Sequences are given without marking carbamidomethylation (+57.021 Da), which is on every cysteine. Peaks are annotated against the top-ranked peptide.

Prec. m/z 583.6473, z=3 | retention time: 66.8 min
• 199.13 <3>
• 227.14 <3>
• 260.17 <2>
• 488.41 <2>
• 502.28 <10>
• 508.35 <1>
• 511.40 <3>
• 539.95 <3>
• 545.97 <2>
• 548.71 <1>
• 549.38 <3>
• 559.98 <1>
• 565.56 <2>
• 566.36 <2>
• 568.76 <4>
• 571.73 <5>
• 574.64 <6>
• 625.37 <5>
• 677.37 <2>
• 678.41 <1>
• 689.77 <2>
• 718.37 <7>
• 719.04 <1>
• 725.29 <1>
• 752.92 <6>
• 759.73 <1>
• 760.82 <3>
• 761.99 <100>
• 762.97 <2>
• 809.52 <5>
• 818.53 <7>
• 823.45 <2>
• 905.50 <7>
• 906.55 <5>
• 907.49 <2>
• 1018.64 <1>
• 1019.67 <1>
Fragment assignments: 199.13 = a2 | 227.14 = b2 | 502.28 = y10-H2O++ or y15-H2O+++ | 568.76 = y11++ | 625.37 = y12++ | 718.37 = y14++ | 752.92 = y15-H2O++ | 761.99 = y15++ | 809.52 = y16-H2O++ | 818.53 = y16++
Peptide matches: {"ILSGELDSQTGHVSLGK(+8)": "90%"}
Formula: C68[13C]6H125N19[15N]2O27
Calculated mass: 1747.9196 Da
Mass error: +0.3 ppm
Matched intensity: 70%
Backbone bonds with an ion: 5 of 16
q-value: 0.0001
Protein: ABC transporter ATP-binding protein (NWMN_1303, A0A0H3KCP0)
Residues: 46-62
Protein's organism: Staphylococcus aureus
Measured neutral mass: 1747.920 Da
Stretches of unproven order: G4-E5, D7-K17

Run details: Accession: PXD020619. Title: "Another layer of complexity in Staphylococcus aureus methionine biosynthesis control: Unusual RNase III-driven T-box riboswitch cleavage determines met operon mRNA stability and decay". The sample was sourced from Staphylococcus aureus subsp. aureus str. Newman. Digestion protease: trypsin. Fragmentation: CID. Fragment m/z values are accurate only to about 0.5.